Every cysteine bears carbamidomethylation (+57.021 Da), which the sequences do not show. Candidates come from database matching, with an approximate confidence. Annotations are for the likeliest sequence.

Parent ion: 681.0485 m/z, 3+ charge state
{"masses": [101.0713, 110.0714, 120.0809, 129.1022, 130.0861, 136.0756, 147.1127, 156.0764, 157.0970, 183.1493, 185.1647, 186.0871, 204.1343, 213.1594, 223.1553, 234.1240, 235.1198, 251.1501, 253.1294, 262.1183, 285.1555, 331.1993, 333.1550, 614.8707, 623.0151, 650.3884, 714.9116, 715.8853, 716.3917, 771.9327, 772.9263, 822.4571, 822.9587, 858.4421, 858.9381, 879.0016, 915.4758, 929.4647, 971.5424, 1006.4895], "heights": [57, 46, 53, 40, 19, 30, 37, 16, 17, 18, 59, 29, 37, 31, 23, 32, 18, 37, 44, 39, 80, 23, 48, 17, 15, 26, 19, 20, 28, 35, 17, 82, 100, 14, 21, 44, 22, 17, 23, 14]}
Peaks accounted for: 101.0713 -> imm(Q), 129.1022 -> a2, 130.0861 -> y1-NH3, 147.1127 -> y1, 157.0970 -> b2, 204.1343 -> y2, 285.1555 -> b3, 614.8707 -> y12(2+), 650.3884 -> y13(2+), 714.9116 -> y14(2+), 771.9327 -> y15(2+), 822.4571 -> y16(2+), 822.9587 -> y16(2+) iso1, 879.0016 -> y17(2+), 971.5424 -> y19(2+)
Ranked matches:
1. VGQITNEALSNIRTVAGIGK - 0.90
Chemical formula: C87H153N27O29
Calculated monoisotopic mass: 2040.1328 Da
Neutral mass: 2040.124 Da

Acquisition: The origin of the sample is Homo sapiens. Experimental condition: method: Q Exactive, LC-MS/MS. Fragmented using HCD.